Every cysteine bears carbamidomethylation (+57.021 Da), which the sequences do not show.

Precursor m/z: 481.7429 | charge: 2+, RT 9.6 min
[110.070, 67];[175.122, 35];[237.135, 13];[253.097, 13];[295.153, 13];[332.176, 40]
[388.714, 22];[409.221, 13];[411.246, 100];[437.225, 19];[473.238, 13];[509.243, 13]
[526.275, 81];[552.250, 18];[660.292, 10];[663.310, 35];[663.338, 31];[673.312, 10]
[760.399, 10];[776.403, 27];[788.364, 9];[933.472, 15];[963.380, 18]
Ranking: {"GELHDVHR": "high"}
Mods: none
Intensity explained: 84%
Backbone bonds with an ion: 5 of 7
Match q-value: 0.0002
Stretches of unproven order: G1-E2, V6-H7
Matched peaks: 110.070 = imm(H), 175.122 = y1, 237.135 = int. VH, 253.097 = int. HD, 295.153 = y2-17, 332.176 = y5^2, 388.714 = y6^2, 409.221 = a4, 411.246 = y3, 437.225 = b4, 473.238 = precursor-17^2, 509.243 = y4-17, 526.275 = y4, 552.250 = b5, 663.338 = y5, 776.403 = y6, 788.364 = b7

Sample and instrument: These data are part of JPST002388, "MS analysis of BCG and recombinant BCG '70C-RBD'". Recorded for this sample: organism: Mycobacterium bovis BCG; medium: Sauton medium; extract: SDS-PAGE gel band, in-gel trypsin digest. Cleaved with trypsin. Mass spectrometer: TripleTOF 5600.